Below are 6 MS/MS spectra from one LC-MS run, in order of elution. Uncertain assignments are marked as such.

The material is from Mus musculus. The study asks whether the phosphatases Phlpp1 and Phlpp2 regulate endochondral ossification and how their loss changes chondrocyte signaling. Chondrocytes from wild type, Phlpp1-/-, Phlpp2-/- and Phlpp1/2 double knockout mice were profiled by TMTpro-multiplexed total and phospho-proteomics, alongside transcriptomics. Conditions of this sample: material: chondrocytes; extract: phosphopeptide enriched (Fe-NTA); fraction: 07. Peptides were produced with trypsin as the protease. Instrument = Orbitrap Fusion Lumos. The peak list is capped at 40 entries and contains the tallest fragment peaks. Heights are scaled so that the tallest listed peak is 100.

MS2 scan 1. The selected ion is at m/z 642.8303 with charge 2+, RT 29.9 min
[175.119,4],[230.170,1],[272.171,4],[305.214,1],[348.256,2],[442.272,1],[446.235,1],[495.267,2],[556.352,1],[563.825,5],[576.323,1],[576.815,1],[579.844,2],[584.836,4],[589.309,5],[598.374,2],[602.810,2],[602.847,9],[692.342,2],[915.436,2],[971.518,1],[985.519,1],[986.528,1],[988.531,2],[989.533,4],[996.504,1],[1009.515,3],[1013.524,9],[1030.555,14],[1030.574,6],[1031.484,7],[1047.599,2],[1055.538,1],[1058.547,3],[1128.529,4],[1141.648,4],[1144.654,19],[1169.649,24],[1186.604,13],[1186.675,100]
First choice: [TMTpro]-HRPS[Phospho]FTR (55%); [TMTpro]-HRPSFT[Phospho]R (35%)
Positional isomers that this scan does not fully resolve.
Fragment ions (top candidate): y1 at 175.119, cleaved tag at 305.214, b1 at 442.272, y5-H3PO4 at 589.309, b2 at 598.374

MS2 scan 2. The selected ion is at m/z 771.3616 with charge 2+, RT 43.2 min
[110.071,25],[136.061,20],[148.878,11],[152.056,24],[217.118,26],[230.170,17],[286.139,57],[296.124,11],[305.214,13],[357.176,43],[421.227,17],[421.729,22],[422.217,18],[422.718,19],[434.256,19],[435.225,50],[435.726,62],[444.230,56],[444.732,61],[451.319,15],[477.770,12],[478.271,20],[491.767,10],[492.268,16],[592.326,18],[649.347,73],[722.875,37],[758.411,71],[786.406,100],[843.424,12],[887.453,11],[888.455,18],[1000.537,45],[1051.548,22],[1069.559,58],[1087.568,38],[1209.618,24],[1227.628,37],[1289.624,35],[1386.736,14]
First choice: [TMTpro]-EGTGHTLSAS[Phospho]PT (99%)
Order not shown by the fragments: G2-T3, A9-S10, P11-T12
Fragment ions: imm H at 110.071, y2 at 217.118, y3-H3PO4 at 286.139, cleaved tag at 305.214, y4-H3PO4 at 357.176, b1 at 434.256, b6-H2O++ at 435.225, b6++ at 444.230, b6++ M+1 at 444.732, b7-H2O++ at 491.767, b3 at 592.326, b4 at 649.347, a5 at 758.411, b5 at 786.406, b6 at 887.453, b7 at 1000.537, b8-H2O at 1069.559, b8 at 1087.568, b10-H3PO4 at 1227.628

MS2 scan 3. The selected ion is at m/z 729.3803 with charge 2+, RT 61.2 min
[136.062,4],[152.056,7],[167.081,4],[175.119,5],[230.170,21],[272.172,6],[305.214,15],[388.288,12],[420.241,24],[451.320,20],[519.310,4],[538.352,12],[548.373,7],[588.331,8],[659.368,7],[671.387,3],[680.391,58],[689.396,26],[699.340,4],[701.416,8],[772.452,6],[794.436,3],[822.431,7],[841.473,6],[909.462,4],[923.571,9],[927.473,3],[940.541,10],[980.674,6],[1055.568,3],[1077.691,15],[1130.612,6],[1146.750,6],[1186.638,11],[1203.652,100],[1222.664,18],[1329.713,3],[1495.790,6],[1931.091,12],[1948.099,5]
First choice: [TMTpro]-DVS[Phospho]AYSK[TMTpro] (98%)
Order not shown by the fragments: none
Fragment ions: cleaved tag at 305.214, b1 at 420.241, y1 at 451.320, b2 at 519.310, y2 at 538.352, b3-H3PO4 at 588.331, b4-H3PO4 at 659.368, precursor-H3PO4++ at 680.391, y3 at 701.416, y4 at 772.452, b5-H3PO4 at 822.431, y5-H3PO4 at 841.473, b6-H3PO4 at 909.462, y6-H3PO4 at 940.541

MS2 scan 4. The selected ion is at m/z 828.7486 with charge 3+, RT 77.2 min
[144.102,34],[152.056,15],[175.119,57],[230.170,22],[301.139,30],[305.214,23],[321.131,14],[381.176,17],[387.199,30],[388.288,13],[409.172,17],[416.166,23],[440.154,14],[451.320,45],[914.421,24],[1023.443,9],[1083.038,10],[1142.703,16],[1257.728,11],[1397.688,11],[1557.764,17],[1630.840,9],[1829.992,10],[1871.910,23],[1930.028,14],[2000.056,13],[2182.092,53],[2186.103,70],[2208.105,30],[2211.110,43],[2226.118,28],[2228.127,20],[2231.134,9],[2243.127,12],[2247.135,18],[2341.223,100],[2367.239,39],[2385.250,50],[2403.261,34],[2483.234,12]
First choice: [Acetyl]-AAIDTERDGLALEK[TMTpro]TS[Phospho]PDR (80%); [Acetyl]-AAIDTERDGLALEK[TMTpro]T[Phospho]SPDR (5%)
Positional isomers that this scan does not fully resolve.
Fragment ions (top candidate): y1 at 175.119, cleaved tag at 305.214, y3 at 387.199, b8 at 914.421, b13 at 1397.688, b14 at 1829.992, b16-H3PO4 at 2000.056

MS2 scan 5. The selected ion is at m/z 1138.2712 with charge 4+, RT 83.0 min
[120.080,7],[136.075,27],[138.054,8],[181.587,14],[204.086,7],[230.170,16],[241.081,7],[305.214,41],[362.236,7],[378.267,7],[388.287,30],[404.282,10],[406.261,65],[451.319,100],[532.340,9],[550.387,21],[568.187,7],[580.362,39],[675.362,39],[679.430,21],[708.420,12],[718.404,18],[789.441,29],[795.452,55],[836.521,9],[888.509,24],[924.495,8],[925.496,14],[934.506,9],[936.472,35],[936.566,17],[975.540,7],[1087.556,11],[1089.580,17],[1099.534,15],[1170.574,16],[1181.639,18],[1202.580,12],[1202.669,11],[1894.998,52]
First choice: [TMTpro]-TPGDFNYAYQK[TMTpro]PENAAGS[Phospho]PDEEDYDYESQEK[TMTpro] (80%); [TMTpro]-TPGDFNYAY[Phospho]QK[TMTpro]PENAAGSPDEEDYDYESQEK[TMTpro] (5%)
Positional isomers that this scan does not fully resolve.
Fragment ions (top candidate): imm F at 120.080, imm Y at 136.075, cleaved tag at 305.214, a1 at 378.267, b1 at 406.261, y1 at 451.319, a3 at 532.340, y2 at 580.362, b4 at 675.362, y3 at 708.420, y4 at 795.452, y5 at 924.495, b6 at 936.472, y6 at 1087.556, b7 at 1099.534, b8 at 1170.574, y7 at 1202.580

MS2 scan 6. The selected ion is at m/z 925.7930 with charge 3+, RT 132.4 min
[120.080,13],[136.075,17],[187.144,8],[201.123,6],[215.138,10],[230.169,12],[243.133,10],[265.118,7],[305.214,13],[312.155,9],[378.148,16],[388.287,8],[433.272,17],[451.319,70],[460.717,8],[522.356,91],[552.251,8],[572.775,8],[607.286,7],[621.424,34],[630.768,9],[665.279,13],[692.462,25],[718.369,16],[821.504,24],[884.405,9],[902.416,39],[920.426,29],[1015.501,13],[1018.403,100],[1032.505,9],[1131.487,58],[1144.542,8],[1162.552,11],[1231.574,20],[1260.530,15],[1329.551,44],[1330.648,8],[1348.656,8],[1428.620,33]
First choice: [TMTpro]-QS[Phospho]SESDIESVMYTIEAVAK[TMTpro] (45%); [TMTpro]-QSS[Phospho]ESDIESVMYTIEAVAK[TMTpro] (45%); [TMTpro]-QSSES[Phospho]DIESVMYTIEAVAK[TMTpro] (10%)
Positional isomers that this scan does not fully resolve.
Fragment ions (top candidate): imm Y at 136.075, internal TI-CO at 187.144, internal TI at 215.138, internal IE at 243.133, internal YT at 265.118, cleaved tag at 305.214, b1 at 433.272, y1 at 451.319, y2 at 522.356, y3 at 621.424, y4 at 692.462, b4-H3PO4 at 718.369, y5 at 821.504, b6-H3PO4 at 920.426, b6 at 1018.403, b7 at 1131.487, b8-H3PO4 at 1162.552, b8 at 1260.530, b9-H2O at 1329.551, b10-H3PO4 at 1348.656, b10-H2O at 1428.620